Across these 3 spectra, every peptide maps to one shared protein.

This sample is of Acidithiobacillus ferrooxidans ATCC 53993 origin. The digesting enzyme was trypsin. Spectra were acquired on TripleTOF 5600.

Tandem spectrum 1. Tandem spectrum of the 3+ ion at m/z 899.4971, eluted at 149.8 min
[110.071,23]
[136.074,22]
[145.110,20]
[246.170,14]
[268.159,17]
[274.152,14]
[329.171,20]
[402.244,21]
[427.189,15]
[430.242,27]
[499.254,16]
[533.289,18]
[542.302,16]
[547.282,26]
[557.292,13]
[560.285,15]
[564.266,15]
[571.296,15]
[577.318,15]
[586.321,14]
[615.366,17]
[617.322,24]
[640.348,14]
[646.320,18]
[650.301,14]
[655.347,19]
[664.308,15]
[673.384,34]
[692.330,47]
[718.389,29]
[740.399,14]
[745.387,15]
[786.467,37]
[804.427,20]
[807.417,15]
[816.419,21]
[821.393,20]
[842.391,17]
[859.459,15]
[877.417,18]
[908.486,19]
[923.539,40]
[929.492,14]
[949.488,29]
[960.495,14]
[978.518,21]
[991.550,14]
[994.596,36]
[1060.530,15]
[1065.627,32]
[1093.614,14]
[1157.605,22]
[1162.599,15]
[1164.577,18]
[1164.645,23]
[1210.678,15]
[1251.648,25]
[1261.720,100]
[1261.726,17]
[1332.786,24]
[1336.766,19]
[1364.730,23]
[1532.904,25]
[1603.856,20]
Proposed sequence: [iTRAQ4plex]-EGVFDEK[iTRAQ4plex]ASLAPVAAHLSQLLGR
Match probability: 99%
Ion assignments: immonium H at 110.071; tag ion at 145.110; b1 at 274.152; a3 at 402.244; b3 at 430.242; b7(2+) at 547.282; b4 at 577.318; b9-18(2+) at 617.322; b5 at 692.330; b11(2+) at 718.389; b6 at 821.393; y8 at 923.539; y9 at 994.596; y10 at 1065.627; b9 at 1251.648; b22(2+) at 1261.720; y12 at 1261.726; y13 at 1332.786; b10 at 1364.730; y15 at 1532.904

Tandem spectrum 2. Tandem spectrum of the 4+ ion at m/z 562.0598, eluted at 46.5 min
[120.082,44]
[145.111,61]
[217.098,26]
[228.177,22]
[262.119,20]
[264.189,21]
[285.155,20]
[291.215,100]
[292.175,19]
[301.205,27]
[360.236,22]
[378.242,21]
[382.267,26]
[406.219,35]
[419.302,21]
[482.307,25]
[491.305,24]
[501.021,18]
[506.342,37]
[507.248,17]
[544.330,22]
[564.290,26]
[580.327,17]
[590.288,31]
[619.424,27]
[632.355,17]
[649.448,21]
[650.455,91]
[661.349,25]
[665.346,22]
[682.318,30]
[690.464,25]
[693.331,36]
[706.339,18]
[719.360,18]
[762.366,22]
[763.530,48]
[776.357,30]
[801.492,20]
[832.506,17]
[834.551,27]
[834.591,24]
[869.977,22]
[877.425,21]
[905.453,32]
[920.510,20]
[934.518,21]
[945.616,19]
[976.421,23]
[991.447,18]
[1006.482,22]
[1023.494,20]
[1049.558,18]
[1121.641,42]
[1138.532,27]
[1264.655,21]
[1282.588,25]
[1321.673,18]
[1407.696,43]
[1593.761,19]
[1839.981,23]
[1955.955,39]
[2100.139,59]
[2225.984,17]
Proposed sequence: [iTRAQ4plex]-FNTGESK[iTRAQ4plex]DDEALSK[iTRAQ4plex]K[iTRAQ4plex]
Match probability: 99%
Ion assignments: immonium F at 120.082; tag ion at 145.111; y1 at 291.215; b1 at 292.175; y4(2+) at 382.267; b2 at 406.219; y6(2+) at 482.307; b4 at 564.290; y12(3+) at 580.327; int. SK[iTRAQ4plex]DD at 590.288; y3 at 650.455; b5 at 693.331; b10(2+) at 706.339; b6-18 at 762.366; y4 at 763.530; y5 at 834.551; y12(2+) at 869.977; y13(2+) at 920.510; y6-18 at 945.616; y13 at 1839.981

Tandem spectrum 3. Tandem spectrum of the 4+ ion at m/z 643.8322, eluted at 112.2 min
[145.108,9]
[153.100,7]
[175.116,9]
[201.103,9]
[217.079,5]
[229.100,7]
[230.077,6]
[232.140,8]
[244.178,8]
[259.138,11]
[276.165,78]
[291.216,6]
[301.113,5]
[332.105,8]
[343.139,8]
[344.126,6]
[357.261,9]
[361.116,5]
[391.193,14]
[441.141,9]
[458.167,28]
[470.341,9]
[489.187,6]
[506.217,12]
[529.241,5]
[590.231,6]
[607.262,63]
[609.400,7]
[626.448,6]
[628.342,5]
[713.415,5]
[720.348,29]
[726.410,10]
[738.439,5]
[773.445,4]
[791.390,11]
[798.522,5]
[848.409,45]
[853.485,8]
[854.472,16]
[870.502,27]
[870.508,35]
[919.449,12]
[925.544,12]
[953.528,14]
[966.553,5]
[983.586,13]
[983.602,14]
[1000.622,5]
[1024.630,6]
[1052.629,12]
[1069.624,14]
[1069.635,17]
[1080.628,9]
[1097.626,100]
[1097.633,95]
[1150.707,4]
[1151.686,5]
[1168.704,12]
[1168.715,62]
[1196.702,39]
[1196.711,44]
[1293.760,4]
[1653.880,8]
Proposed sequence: [iTRAQ4plex]-VLIREDLNVPMNDAGAITDDTR
Match probability: 99%
Ion assignments: tag ion at 145.108; y1 at 175.116; int. PM-28 at 201.103; int. TD at 217.079; int. PM at 229.100; int. ND at 230.077; b1 at 244.178; y2-17 at 259.138; y2 at 276.165; int. NDA at 301.113; b2 at 357.261; int. MND at 361.116; y3 at 391.193; int. PMND at 458.167; b3 at 470.341; y4-17 at 489.187; y4 at 506.217; y5-17 at 590.231; y5 at 607.262; b4 at 626.448; y6 at 720.348; y7 at 791.390; y8 at 848.409; b6-17 at 853.485; b6 at 870.508; y9 at 919.449; b7 at 983.602; b8-17 at 1080.628; b8 at 1097.633; a9 at 1168.715; b9 at 1196.711; b10 at 1293.760; b13 at 1653.880

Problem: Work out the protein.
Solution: Phosphoglycerate kinase (pgk, B5ERJ0).

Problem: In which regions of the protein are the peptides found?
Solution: VLIREDLNVPMNDAGAITDDTR (16-37), EGVFDEKASLAPVAAHLSQLLGR (66-88), FNTGESKDDEALSKK (120-134).

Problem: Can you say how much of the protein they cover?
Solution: Coverage 15% (60/401 residues).